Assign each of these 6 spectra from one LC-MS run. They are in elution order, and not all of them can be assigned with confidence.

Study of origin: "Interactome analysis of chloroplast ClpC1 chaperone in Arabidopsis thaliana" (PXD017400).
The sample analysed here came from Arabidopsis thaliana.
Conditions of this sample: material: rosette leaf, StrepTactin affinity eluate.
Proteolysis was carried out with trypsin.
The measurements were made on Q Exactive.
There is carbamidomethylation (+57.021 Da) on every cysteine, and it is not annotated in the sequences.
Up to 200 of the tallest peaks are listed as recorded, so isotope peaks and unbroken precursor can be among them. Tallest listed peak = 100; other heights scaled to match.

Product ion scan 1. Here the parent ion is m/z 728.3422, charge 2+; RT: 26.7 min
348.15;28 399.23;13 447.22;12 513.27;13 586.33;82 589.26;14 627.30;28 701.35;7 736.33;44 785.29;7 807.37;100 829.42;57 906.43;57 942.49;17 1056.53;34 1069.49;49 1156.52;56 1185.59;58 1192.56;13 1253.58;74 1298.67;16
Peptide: TTPSYVAFTD(-18.01)SER
Probability correct: 40%
Other contenders: TTPSYVAFTDSE(-18.01)R, probability 20%; TTPSYVAFT(-18.01)DSER, probability 15%; TTPSYVAFTDS(-18.01)ER, probability 10%
Peak assignments for the first candidate:
807.37	y7
1253.58	y11
906.43	y8
1156.52	y10
1069.49	y9
736.33	y6
627.30	y11^2+
589.26	y5

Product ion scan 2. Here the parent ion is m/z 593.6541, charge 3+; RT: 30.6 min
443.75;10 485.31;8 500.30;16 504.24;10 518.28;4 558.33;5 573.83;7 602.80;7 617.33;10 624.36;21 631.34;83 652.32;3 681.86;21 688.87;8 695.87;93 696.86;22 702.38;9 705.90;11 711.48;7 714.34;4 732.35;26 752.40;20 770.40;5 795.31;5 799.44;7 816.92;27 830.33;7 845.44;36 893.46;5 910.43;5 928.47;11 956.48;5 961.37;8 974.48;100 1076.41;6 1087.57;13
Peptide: RRPYS(+27.99)VVLFDEIEK
Probability correct: 55%
Other contenders: (+27.99)-RRPYSVVLFDEIEK, probability 20%
Peak assignments for the first candidate:
695.87	b11^2+
631.34	b10^2+
816.92	b13^2+
752.40	b12^2+
500.30	b8^2+
443.75	b7^2+
573.83	b9^2+
770.40	b6-17
893.46	y7
518.28	y4

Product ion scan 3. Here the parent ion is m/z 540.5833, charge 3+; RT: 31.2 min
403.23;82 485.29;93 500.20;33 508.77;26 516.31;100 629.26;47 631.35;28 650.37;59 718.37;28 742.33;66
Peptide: AKFEELCSDLLDR plus an aluminium ion in place of three protons (+23.958 Da), site not determined
Probability correct: 90%
Peak assignments:
516.31	y4
403.23	y3
742.33	b6
629.26	b5
500.20	b4
631.35	y5
718.37	y6

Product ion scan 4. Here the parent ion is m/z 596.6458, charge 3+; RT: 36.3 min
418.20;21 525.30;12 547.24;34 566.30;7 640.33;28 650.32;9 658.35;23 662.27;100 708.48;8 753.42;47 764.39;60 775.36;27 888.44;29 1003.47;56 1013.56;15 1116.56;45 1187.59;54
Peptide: FLPDKAIDLIDEAGS(+27.99)R
Probability correct: 85%
Mods: formylation on S15
Matched intensity: 88%
Order not fixed by the main ion series: F1-L2, P3-D4, A13-R16
Peak assignments:
662.27	y6
764.39	y14^2+
1003.47	y9
1187.59	y11
1116.56	y10
547.24	y5
888.44	y8
640.33	internal PDKAID
775.36	y7
658.35	y12^2+
418.20	y4
1013.56	b9
525.30	internal PDKAI

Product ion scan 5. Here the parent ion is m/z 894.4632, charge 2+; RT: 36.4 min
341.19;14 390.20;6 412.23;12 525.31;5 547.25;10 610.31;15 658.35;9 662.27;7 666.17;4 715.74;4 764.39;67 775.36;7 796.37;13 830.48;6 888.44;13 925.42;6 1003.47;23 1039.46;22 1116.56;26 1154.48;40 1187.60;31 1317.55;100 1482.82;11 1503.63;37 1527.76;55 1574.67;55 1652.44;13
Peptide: FLPDKAIDLIDEAGS(+27.99)R
Probability correct: 85%
Mods: formylation on S15
Matched intensity: 40%
Order not fixed by the main ion series: F1-L2, P3-D4, E12-R16
Peak assignments:
764.39	y14^2+
1527.76	y14
1187.60	y11
1116.56	y10
1003.47	y9
888.44	y8
547.25	y5
658.35	y12^2+
775.36	y7
662.27	y6

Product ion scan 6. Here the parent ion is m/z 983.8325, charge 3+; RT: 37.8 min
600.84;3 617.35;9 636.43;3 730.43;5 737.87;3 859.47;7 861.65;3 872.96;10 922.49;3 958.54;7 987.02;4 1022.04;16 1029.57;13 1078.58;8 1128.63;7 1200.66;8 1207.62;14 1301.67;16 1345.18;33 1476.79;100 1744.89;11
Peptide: M(+15.99)ISTSEEIAQVGTISAN(+0.98)GDREIGELIAK
Probability correct: 85%
Mods: oxidation on M1 and deamidation on N17
Matched intensity: 43%
Order not fixed by the main ion series: M1-I2, T4-S5, A9-Q10, G12-N17, G18-K28
Peak assignments:
1345.18	y26^2+
1301.67	y25^2+
1022.04	y20^2+
1207.62	y23^2+
1744.89	y17
872.96	y17^2+
1078.58	y21^2+
1200.66	y11
600.84	y11^2+
922.49	y18^2+